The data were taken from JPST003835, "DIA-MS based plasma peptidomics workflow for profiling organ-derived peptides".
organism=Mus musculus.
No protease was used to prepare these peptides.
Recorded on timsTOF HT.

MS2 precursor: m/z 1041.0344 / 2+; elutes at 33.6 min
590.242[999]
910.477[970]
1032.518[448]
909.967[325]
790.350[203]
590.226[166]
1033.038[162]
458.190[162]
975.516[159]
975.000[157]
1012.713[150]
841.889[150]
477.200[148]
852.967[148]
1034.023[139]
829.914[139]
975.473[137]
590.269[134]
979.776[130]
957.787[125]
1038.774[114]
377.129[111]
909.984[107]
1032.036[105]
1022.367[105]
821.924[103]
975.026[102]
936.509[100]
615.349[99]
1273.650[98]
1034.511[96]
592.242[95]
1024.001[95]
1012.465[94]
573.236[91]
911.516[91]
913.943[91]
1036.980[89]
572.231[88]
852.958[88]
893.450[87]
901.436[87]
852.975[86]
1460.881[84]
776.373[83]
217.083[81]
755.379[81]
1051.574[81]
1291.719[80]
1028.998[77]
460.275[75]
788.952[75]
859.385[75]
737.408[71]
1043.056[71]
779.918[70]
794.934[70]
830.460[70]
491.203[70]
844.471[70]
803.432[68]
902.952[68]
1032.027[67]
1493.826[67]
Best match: YVPVTTFKNLQTVNVDEN - 99%
Modified residues: none | Molecular formula: C93H145N23O31 | Calculated monoisotopic mass: 2080.0477 Da | Mass error: +3.2 ppm | Explained intensity: 48% | Protein: Large ribosomal subunit protein eL31 (Rpl31, P62900) | Species: Mus musculus | Residues the ladder does not order: Y1-V2, P3-F7, N9-Q11, T12-V13
Identified fragments:
mz,ion
377.129,y3
458.190,y4-H2O
572.231,y5-H2O
590.242,y5
737.408,b13-H2O++
790.350,y7
794.934,b14-NH3++
803.432,b14++
844.471,b15-NH3++
852.967,b15++
901.436,y16-NH3++
909.967,y16++
910.477,b16++
936.509,b8
975.000,b17++
1032.027,prec-H2O++
1032.518,prec-NH3++
1273.650,y11
1291.719,b11